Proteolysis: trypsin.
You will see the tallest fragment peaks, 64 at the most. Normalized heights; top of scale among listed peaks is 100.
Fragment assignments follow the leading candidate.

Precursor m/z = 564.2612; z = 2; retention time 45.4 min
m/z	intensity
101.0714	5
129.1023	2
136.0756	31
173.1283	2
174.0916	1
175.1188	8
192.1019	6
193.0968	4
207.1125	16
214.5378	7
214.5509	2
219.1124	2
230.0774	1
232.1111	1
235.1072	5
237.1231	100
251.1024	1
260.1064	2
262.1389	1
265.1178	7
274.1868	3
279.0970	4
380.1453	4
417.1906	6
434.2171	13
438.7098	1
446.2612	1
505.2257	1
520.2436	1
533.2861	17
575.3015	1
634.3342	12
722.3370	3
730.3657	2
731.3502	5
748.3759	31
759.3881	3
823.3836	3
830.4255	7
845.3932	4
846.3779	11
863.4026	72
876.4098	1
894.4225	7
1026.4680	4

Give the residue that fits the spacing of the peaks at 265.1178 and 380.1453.
The gap amounts to 115.0275; the matching residue is aspartate (D) at residue mass 115.0269.

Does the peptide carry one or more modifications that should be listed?
Yes. To report: carbamidomethylation on C7.

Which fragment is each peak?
[(175.12, "y1"), (274.19, "y2"), (434.22, "y3"), (533.29, "y4"), (634.33, "y5"), (748.38, "y6"), (863.40, "y7"), (1026.47, "y8"), (265.12, "b2"), (380.15, "b3"), (417.19, "y3-NH3"), (730.37, "y6-H2O"), (731.35, "y6-NH3"), (845.39, "y7-H2O"), (846.38, "y7-NH3"), (505.23, "y8-NH3^2"), (237.12, "a2"), (230.08, "internal DN"), (232.11, "internal VC[+57.0215]-CO"), (251.10, "internal YD-CO"), (260.11, "internal VC[+57.0215]"), (279.10, "internal YD"), (136.08, "Y immonium")]

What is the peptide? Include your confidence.
#1 TYDNTVC[+57.0215]VR: secure, 99%

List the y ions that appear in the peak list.
y1, y2, y3, y4, y5, y6, y7 and y8.

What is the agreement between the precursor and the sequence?
The expected m/z is 564.2611, making the error +0.1 ppm.

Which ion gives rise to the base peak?
Peak m/z 237.1231 -> a2: the first 2 residues (TY), charge 1+, minus CO.